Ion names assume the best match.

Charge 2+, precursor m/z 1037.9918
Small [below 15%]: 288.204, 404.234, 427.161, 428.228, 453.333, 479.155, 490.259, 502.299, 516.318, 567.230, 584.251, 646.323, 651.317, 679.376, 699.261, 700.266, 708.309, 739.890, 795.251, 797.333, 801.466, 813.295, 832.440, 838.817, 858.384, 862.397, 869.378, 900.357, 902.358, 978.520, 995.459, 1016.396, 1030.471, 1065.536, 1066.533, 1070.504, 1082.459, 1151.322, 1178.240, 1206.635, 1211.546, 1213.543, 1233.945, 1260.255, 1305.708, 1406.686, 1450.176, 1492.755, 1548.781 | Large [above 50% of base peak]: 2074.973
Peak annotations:
288.204 y2
516.318 y4
679.376 y5
978.520 y8
1548.781 y14
699.261 b6
869.378 b8
2074.973 prec
First choice: FTDYGDAVNNIADYIDIR 90%
Mods: none | Error: +2.3 ppm | Intensity explained: 38% | Precursor neutral mass: 2073.969 Da | Order not fixed by the main ion series: F1-Y4, G5-D6, A7-V8, I11-D13, I15-D16, I17-R18

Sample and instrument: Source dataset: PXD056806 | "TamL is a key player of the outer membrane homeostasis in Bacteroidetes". Species of origin: Flavobacterium johnsoniae. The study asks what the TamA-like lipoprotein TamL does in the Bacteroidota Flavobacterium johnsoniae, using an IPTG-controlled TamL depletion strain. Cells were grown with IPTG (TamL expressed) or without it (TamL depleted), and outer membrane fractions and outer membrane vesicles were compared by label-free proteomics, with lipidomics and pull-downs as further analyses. Sample details: medium: CYE medium. The proteins had been digested by trypsin. Instrument: timsTOF Pro.